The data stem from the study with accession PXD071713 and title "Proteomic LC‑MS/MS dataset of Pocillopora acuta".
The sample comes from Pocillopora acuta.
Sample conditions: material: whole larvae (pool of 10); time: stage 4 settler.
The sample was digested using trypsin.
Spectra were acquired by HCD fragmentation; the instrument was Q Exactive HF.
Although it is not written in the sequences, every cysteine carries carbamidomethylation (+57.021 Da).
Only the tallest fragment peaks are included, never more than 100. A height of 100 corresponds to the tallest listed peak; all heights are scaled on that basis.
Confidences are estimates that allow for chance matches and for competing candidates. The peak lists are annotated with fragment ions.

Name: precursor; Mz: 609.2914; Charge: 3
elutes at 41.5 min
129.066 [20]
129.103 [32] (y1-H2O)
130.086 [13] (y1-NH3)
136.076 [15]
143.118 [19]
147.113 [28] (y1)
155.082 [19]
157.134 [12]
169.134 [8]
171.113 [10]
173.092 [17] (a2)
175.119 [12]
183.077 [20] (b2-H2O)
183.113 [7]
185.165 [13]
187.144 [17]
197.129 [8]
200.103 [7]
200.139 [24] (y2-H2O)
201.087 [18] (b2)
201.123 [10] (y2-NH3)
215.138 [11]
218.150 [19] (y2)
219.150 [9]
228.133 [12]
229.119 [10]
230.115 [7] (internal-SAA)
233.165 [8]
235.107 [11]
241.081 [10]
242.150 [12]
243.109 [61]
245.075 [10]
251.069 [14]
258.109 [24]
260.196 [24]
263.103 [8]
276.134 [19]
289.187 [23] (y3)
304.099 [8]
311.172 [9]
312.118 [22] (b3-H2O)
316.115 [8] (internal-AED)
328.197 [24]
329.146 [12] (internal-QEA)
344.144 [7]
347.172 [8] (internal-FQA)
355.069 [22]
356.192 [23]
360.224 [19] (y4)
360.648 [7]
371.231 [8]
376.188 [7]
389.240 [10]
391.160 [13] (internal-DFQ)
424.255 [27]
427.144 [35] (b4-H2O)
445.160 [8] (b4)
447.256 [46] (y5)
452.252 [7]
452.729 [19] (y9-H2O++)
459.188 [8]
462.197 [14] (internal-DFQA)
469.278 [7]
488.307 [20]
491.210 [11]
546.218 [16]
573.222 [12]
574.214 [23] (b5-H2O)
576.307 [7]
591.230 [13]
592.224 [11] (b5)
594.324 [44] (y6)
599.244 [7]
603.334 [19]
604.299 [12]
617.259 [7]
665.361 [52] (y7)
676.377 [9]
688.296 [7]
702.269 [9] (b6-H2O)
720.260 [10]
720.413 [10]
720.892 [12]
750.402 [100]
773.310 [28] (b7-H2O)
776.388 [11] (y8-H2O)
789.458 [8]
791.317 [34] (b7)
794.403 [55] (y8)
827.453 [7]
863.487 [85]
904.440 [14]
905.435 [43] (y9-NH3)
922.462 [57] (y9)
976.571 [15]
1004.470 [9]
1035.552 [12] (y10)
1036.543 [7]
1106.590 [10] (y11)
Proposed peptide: EAEDFQAIQEAFSAAAK
Probability: 99%
PTMs: none | Chemical formula: C80H120N20O29 | Calculated monoisotopic mass: 1824.8530 Da | Bond coverage: 14 of 16 | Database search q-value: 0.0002 | Neutral mass: 1824.852 Da | Order not fixed by the main ion series: E1-A2, E3-D4